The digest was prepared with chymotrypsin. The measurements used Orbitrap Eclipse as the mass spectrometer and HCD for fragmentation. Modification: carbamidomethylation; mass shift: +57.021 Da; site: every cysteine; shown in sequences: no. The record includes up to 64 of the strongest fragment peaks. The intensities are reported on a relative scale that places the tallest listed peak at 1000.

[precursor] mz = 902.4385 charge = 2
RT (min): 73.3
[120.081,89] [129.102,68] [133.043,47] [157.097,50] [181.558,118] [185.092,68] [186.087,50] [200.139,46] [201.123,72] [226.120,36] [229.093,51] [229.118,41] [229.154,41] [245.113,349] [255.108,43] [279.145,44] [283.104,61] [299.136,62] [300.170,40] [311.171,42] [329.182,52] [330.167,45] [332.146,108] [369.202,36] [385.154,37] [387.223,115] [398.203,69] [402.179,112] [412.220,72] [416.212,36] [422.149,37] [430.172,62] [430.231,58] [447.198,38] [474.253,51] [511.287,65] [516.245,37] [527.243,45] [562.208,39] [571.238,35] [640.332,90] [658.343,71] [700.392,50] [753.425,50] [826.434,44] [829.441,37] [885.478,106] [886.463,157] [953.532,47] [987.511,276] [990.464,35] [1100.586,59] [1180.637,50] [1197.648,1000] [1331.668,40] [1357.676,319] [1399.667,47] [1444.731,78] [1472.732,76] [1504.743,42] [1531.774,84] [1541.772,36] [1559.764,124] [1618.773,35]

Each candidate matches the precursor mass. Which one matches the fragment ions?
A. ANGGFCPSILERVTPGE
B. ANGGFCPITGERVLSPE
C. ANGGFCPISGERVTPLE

B

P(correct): 0.99
Annotation: {"120.081": "immonium F", "133.043": "immonium C(cam)", "157.097": "int SP-CO", "185.092": "int SP", "186.087": "b2", "201.123": "int LS", "229.093": "int NGG", "245.113": "y2", "283.104": "b4-NH3", "332.146": "y3", "422.149": "int GGFC", "430.172": "b5-NH3", "447.198": "b5", "700.392": "y6", "829.441": "y7", "886.463": "y8", "987.511": "y9", "1100.586": "y10", "1197.648": "y11", "1357.676": "y12", "1444.731": "a14", "1472.732": "b14", "1504.743": "y13", "1531.774": "a15", "1559.764": "b15"}